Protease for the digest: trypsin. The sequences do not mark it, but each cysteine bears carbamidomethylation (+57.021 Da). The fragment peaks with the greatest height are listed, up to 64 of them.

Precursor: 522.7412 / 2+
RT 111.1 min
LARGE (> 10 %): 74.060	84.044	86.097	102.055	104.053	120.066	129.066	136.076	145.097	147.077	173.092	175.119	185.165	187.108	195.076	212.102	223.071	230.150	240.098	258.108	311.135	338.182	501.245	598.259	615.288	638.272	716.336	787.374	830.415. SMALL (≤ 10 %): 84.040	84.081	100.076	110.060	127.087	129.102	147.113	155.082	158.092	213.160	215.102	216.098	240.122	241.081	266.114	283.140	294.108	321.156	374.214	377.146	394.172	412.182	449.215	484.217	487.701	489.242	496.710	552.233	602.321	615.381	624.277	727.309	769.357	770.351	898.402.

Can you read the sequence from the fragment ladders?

The 2+ precursor ion, m/z 522.7412, has neutral mass 1043.468 Da.

y ladder, starting at 19.018 for water plus a proton, read from the C-terminus:
y1 175.119: +156.101 = R
y2 338.182: +163.063 = Y
y3 501.245: +163.063 = Y
y4 615.288: +114.043 = N
y5 716.336: +101.048 = T
y6 787.374: +71.038 = A
From: last y ion; to: whole peptide (MH+); difference: 257.10 = perhaps A + W, or C(+57.02) + P, or E + Q (order unknown)

What the steps support is <257.10>ATNYYR; they leave the rest open.

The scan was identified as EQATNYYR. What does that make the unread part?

257.10 = EQ (calculated 257.101)
The peptide's calculated mass is 1043.467 Da.

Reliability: high
Peak identities: 175.119 y_1, 338.182 y_2, 501.245 y_3, 615.288 y_4, 716.336 y_5, 787.374 y_6, 258.108 b_2, 158.092 y_1-NH3, 321.156 y_2-NH3, 484.217 y_3-NH3, 598.259 y_4-NH3, 769.357 y_6-H2O, 770.351 y_6-NH3, 898.402 y_7-NH3, 449.215 y_7-H2O++, 240.098 b_2-H2O, 241.081 b_2-NH3, 311.135 b_3-H2O, 412.182 b_4-H2O, 102.055 a_1, 145.097 internal AT-CO, 155.082 internal AT-H2O, 173.092 internal AT, 216.098 internal TN, 74.060 immonium T, 84.044 immonium E-H2O, 136.076 immonium Y
Probable co-eluting peptide: IVNNIDAQR, 2+, precursor 521.79. Ions: 213.160 b_2, 374.214 y_3, 489.242 y_4, 602.321 y_5, 830.415 y_7